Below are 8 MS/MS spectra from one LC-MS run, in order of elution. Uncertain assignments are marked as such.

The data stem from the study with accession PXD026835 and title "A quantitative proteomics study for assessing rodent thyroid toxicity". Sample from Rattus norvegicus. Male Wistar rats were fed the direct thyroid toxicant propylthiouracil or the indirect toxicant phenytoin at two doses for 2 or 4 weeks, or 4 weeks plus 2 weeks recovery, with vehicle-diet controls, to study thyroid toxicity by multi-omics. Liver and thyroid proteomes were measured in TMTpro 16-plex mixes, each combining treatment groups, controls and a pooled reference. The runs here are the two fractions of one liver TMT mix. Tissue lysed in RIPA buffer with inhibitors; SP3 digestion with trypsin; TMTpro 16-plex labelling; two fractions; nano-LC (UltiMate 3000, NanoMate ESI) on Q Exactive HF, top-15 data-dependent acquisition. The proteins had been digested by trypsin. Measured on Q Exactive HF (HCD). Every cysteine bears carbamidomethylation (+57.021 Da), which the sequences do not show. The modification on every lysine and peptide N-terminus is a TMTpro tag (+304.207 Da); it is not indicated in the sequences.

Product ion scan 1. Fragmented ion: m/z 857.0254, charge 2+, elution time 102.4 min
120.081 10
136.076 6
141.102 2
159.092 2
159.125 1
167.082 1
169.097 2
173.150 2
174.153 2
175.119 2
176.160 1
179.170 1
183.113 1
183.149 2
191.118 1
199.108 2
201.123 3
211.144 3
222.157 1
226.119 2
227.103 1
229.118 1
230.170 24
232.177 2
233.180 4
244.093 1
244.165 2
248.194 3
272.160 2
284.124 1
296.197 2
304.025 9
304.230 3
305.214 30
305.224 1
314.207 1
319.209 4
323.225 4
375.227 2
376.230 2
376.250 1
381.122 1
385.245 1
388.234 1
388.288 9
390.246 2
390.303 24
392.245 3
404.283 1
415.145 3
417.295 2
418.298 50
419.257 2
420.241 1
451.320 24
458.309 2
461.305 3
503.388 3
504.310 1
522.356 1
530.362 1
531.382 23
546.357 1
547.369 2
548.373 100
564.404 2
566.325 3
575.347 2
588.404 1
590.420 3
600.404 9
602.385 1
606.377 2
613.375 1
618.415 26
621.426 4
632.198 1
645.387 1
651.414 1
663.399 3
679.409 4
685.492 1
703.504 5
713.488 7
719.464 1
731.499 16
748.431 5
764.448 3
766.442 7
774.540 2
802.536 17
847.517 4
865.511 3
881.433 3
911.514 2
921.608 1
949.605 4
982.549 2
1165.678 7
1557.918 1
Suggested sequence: LLSLAFTDPK
Match probability: 99%
Calculated monoisotopic mass: 1712.0370 Da
Cleavages seen: 9 of 9
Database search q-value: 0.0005
From protein: Flavin-containing monooxygenase 5 (Fmo5, Q8K4C0)
Measured neutral mass: 1712.036 Da
Termini: one end was not made by the enzyme
Residues whose order the peaks leave open: none
Ions assigned: 548.373 -> y2, 418.298 -> b1, 305.214 -> whole tag, 618.415 -> b3, 451.320 -> y1, 390.303 -> a1, 531.382 -> b2, 802.536 -> b5, 731.499 -> b4, 120.081 -> immonium F, 600.404 -> b3-H2O, 1165.678 -> b8, 713.488 -> b4-H2O, 703.504 -> a4, 949.605 -> b6, 663.399 -> y3, 590.420 -> a3, 764.448 -> y4, 201.123 -> internal LS, 503.388 -> a2, 911.514 -> y5, 272.160 -> internal SLA, 296.197 -> internal LSL-H2O, 982.549 -> y6, 774.540 -> a5, 921.608 -> a6, 314.207 -> internal LSL, 183.113 -> internal LS-H2O, 385.245 -> internal LSLA, 530.362 -> y2-H2O, 645.387 -> y3-H2O

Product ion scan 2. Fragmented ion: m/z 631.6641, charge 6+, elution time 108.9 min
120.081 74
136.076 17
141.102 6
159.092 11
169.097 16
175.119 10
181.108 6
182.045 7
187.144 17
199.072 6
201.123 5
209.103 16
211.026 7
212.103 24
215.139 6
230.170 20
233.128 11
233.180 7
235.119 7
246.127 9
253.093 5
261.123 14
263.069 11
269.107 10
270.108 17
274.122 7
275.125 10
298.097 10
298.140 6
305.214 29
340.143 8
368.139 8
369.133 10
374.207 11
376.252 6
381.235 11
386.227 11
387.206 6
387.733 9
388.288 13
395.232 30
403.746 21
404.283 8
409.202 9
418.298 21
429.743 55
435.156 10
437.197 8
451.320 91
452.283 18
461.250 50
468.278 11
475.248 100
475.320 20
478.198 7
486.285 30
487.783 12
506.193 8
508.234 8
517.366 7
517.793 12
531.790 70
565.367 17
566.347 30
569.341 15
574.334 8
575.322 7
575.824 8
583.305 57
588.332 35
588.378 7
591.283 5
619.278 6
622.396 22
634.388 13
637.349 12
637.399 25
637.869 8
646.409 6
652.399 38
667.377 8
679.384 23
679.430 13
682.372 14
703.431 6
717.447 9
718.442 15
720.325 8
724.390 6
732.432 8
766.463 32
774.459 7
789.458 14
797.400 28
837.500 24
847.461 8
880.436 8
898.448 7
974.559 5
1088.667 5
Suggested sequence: FLSHCLLVTLACHHPGDFTPAMHASLDK with an M+1 precursor
Match probability: 99%
Calculated monoisotopic mass: 3782.9344 Da
Cleavages seen: 15 of 27
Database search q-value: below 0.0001
Measured neutral mass: 3783.941 Da (M+1 peak)
Residues whose order the peaks leave open: T9-T19, P20-M22
Ions assigned: 475.248 -> b5²⁺, 451.320 -> y1, 120.081 -> immonium F, 531.790 -> b6²⁺, 652.399 -> b3, 588.332 -> b7²⁺, 766.463 -> y4, 395.232 -> b4²⁺, 566.347 -> y2, 305.214 -> whole tag, 837.500 -> y5, 679.384 -> b9-H2O²⁺, 452.283 -> b1, 187.144 -> internal TL-CO, 270.108 -> internal PGD, 565.367 -> b2, 169.097 -> internal PA, 209.103 -> internal HA, 789.458 -> b4, 679.430 -> y3, 634.388 -> b3-H2O, 487.783 -> y6²⁺, 637.349 -> y9²⁺, 386.227 -> b4-H2O²⁺, 269.107 -> internal MH, 275.125 -> internal HH, 298.097 -> internal HC, 435.156 -> internal CHH, 369.133 -> internal ACH, 246.127 -> internal CL-CO, 340.143 -> internal AMH, 506.193 -> internal ACHH, 437.197 -> internal PAMH, 637.869 -> b8²⁺, 508.234 -> internal PAMHA, 274.122 -> internal CL, 235.119 -> internal HP, 215.139 -> internal TL, 141.102 -> internal PA-CO, 387.206 -> internal CLL, 181.108 -> internal HA-CO, 201.123 -> internal LS, 974.559 -> y6

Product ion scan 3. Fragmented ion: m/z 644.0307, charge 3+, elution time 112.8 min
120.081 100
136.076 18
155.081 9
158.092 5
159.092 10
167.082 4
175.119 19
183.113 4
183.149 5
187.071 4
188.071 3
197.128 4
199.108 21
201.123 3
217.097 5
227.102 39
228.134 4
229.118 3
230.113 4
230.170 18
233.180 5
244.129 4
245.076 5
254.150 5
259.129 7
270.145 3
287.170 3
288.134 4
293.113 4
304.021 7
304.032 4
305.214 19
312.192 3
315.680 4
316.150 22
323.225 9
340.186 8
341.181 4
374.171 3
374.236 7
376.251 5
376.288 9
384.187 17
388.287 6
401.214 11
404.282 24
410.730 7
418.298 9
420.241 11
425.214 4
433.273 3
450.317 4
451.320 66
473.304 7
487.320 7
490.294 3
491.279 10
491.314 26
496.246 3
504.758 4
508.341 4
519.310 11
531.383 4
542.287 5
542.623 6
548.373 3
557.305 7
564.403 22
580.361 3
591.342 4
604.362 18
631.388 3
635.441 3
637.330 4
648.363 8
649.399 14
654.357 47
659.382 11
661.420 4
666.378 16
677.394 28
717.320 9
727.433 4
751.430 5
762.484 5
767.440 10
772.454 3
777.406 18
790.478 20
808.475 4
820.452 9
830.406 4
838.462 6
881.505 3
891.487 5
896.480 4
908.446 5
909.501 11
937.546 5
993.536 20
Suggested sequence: VSWLFPELPGVPER
Match probability: 99%
Calculated monoisotopic mass: 1929.0685 Da
Cleavages seen: 11 of 13
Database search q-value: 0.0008
From protein: Putative hydroxypyruvate isomerase (Hyi, F1LZJ4)
Measured neutral mass: 1929.070 Da
Termini: one end was not made by the enzyme
Residues whose order the peaks leave open: G10-V11, P12-E13
Ions assigned: 120.081 -> immonium F, 654.357 -> y6, 677.394 -> b3, 491.314 -> b2, 404.282 -> b1, 790.478 -> b4, 993.536 -> y9, 175.119 -> y1, 305.214 -> whole tag, 384.187 -> y3-NH3, 649.399 -> a3, 401.214 -> y3, 659.382 -> b3-H2O, 767.440 -> y7, 159.092 -> immonium W, 376.288 -> a1, 340.186 -> internal PEL, 557.305 -> y5, 473.304 -> b2-H2O, 937.546 -> b5, 254.150 -> internal PGV, 762.484 -> a4, 158.092 -> y1-NH3, 896.480 -> y8, 637.330 -> y6-NH3, 374.171 -> internal FPE

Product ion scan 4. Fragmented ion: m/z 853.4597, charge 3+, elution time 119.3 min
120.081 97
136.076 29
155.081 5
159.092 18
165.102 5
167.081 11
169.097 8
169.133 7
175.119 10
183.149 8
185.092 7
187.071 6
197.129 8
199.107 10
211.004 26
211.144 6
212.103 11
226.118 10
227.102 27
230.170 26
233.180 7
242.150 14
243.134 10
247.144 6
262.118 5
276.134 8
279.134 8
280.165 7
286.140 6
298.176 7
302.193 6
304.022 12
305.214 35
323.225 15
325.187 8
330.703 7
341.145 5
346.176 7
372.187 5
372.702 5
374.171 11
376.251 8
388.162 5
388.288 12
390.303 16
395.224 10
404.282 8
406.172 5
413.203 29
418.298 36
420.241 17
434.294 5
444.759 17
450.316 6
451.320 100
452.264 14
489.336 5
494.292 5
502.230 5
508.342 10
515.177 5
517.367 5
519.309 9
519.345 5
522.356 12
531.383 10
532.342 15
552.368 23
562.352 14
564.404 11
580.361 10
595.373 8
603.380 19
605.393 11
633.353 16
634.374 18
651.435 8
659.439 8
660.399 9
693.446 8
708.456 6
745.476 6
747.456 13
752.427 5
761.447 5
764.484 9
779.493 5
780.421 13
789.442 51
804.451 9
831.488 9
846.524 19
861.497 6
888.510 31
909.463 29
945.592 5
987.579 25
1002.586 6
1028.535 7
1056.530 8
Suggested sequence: TIDLVVYGDFN(+0.98)GFSAMAK with an M+1 precursor
Match probability: 60%
Lower-ranked matches: TIDLVVYGDFNGFSAMAK with an M+2 precursor, probability 15%
Either deamidation, or the instrument picked a heavier isotope.
Measured neutral mass: 2557.357 Da (M+1 peak)
Ions assigned for the first candidate: 451.320 -> y1, 120.081 -> immonium F, 305.214 -> whole tag, 136.076 -> immonium Y, 846.524 -> b5, 634.374 -> b3, 747.456 -> b4, 522.356 -> y2, 519.345 -> b2, 945.592 -> b6, 434.294 -> y1-NH3

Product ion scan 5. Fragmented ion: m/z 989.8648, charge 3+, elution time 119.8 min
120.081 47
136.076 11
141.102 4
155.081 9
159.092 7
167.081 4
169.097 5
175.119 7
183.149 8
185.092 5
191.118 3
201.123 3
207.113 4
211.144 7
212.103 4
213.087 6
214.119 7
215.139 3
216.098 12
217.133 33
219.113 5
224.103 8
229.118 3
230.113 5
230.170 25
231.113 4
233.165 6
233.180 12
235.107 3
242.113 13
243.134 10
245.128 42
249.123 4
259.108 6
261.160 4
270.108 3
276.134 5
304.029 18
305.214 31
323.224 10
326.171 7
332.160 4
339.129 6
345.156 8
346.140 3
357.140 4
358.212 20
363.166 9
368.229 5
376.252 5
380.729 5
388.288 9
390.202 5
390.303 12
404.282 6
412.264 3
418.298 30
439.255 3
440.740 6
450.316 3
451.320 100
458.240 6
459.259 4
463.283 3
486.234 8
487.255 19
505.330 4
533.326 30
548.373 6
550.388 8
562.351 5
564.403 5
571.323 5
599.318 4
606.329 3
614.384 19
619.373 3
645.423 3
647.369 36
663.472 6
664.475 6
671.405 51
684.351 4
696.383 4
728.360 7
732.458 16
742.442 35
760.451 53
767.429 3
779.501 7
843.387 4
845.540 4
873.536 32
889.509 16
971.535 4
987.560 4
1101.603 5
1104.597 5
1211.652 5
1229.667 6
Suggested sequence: IDNLIDPGSPFLEFSQFAGYK with an M+1 precursor
Match probability: 99%
Calculated monoisotopic mass: 2965.5723 Da
Cleavages seen: 12 of 20
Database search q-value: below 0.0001
From protein: Methylcrotonoyl-CoA carboxylase beta chain, mitochondrial (Mccc2, Q5XIT9)
Measured neutral mass: 2966.573 Da (M+1 peak)
Residues whose order the peaks leave open: D6-S9, P10-F14, S15-Q16
Ions assigned: 451.320 -> y1, 760.451 -> b4, 671.405 -> y3, 120.081 -> immonium F, 245.128 -> internal PF, 647.369 -> b3, 742.442 -> y4, 217.133 -> internal PF-CO, 873.536 -> b5, 305.214 -> whole tag, 418.298 -> b1, 533.326 -> b2, 358.212 -> internal PFL, 487.255 -> internal PFLE, 614.384 -> y2, 732.458 -> a4, 889.509 -> y5, 242.113 -> internal PGS, 216.098 -> internal SQ, 390.303 -> a1, 136.076 -> immonium Y, 243.134 -> internal LE, 155.081 -> internal PG, 363.166 -> internal FSQ, 486.234 -> internal PGSPF, 345.156 -> internal FSQ-H2O, 224.103 -> internal PGS-H2O, 326.171 -> internal IDP, 233.165 -> internal FL-CO, 213.087 -> internal DP, 1229.667 -> b9, 276.134 -> internal QF, 185.092 -> internal SP, 1104.597 -> y7, 1211.652 -> b9-H2O, 219.113 -> internal FA, 390.202 -> internal FLE, 357.140 -> internal DPGS, 971.535 -> b6-NH3, 332.160 -> internal SPF, 599.318 -> internal PGSPFL, 845.540 -> a5, 261.160 -> internal FL, 505.330 -> a2, 207.113 -> internal FS-CO, 167.081 -> internal SP-H2O, 215.139 -> internal LE-CO, 619.373 -> a3, 270.108 -> internal DPG, 439.255 -> internal LIDP, 229.118 -> internal ID, 201.123 -> internal ID-CO, 191.118 -> internal FA-CO, 235.107 -> internal FS

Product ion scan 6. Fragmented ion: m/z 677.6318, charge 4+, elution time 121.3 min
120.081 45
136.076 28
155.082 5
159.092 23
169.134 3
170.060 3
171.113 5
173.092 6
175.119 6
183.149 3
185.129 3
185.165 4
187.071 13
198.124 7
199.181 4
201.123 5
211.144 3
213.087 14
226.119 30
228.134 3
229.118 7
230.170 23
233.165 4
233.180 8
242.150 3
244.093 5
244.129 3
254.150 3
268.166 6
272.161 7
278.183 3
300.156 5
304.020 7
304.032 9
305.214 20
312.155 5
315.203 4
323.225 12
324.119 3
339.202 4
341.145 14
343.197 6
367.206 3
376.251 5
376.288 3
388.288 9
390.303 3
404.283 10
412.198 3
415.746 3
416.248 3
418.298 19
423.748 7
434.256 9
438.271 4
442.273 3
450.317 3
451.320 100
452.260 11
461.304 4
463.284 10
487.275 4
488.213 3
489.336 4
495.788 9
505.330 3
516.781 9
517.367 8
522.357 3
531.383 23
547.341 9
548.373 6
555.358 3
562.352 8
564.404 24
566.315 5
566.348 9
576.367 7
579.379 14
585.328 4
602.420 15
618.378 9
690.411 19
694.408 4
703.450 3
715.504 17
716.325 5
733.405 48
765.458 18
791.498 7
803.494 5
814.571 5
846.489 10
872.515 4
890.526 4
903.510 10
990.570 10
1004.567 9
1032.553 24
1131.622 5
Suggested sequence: ASLNLSNPQDFIDYFLIK with an M+1 precursor
Match probability: 99%
Calculated monoisotopic mass: 2705.4925 Da
Cleavages seen: 9 of 17
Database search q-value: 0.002
Measured neutral mass: 2706.498 Da (M+1 peak)
Residues whose order the peaks leave open: P8-L16
Ions assigned: 451.320 -> y1, 120.081 -> immonium F, 136.076 -> immonium Y, 564.404 -> y2, 305.214 -> whole tag, 690.411 -> b4, 341.145 -> internal PQD, 463.284 -> b2, 1004.567 -> b7, 576.367 -> b3, 548.373 -> a3, 716.325 -> internal PQDFID, 376.251 -> b1, 803.494 -> b5, 890.526 -> b6, 872.515 -> b6-H2O, 488.213 -> internal PQDF

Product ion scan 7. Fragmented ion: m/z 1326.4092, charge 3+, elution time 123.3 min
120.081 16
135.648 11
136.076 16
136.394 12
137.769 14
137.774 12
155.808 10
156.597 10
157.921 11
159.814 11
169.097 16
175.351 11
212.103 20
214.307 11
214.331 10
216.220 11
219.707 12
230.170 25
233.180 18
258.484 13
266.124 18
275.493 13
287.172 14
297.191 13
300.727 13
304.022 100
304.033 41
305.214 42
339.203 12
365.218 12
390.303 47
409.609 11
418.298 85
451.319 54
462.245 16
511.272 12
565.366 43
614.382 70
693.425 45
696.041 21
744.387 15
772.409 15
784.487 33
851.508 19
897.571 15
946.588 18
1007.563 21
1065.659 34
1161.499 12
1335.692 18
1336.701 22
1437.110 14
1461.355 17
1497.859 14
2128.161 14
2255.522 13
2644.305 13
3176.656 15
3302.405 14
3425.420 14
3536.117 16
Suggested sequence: IFQWQNVDLPGGLHQLSFPLSVEPALGIYK with an M+2 precursor
Match probability: 90%
Calculated monoisotopic mass: 3974.1955 Da
Cleavages seen: 10 of 29
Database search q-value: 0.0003
Measured neutral mass: 3976.206 Da (M+2 peak)
Residues whose order the peaks leave open: W4-Q5, N6-D8, L9-E23, P24-A25, G27-I28
Ions assigned: 418.298 -> b1, 614.382 -> y2, 451.319 -> y1, 390.303 -> a1, 693.425 -> b3, 565.366 -> b2, 305.214 -> whole tag, 1065.659 -> y7, 784.487 -> y4, 1336.701 -> b8 isotope, 1007.563 -> b5, 212.103 -> internal PGG, 1335.692 -> b8, 136.076 -> immonium Y, 462.245 -> internal PGGLH, 120.081 -> immonium F, 897.571 -> y5, 339.203 -> internal PALG

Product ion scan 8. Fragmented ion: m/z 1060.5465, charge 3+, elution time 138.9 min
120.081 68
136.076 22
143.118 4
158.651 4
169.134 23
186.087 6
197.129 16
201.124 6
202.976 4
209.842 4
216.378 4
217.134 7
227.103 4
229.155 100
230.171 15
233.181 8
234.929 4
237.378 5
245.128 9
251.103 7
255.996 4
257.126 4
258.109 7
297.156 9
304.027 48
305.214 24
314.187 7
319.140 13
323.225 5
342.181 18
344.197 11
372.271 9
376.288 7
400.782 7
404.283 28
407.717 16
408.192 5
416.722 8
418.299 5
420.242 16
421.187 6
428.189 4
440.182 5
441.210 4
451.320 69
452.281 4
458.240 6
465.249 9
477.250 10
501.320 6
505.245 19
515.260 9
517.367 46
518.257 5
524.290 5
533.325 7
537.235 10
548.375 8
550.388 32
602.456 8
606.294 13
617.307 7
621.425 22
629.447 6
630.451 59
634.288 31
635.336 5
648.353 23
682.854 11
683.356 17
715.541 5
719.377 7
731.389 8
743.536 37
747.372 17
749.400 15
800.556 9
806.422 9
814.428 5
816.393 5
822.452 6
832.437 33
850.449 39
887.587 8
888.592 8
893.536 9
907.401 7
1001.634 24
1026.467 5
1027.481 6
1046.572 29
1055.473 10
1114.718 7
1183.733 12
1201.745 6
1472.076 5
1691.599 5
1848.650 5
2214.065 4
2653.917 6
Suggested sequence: DIDTTPVFNGFASLPPFYELCFIPL with an M+2 precursor
Match probability: 90%
Calculated monoisotopic mass: 3176.6105 Da
Cleavages seen: 7 of 24
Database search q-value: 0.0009
Measured neutral mass: 3178.618 Da (M+2 peak)
Residues whose order the peaks leave open: P6-V7, F8-I23, P24-L25
Ions assigned: 229.155 -> y2, 120.081 -> immonium F, 850.449 -> b5, 832.437 -> b5-H2O, 634.288 -> internal PPFYE, 1046.572 -> b7, 305.214 -> whole tag, 648.353 -> b3, 136.076 -> immonium Y, 505.245 -> internal PPFY, 342.181 -> internal PPF, 747.372 -> internal PPFYEL, 420.242 -> b1, 749.400 -> b4, 319.140 -> internal FNG, 344.197 -> internal PVF, 537.235 -> internal PFYE, 515.260 -> internal PVFNG, 731.389 -> b4-H2O, 533.325 -> b2, 822.452 -> a5, 458.240 -> internal PVFN, 421.187 -> internal LCF, 408.192 -> internal PFY, 440.182 -> internal FYE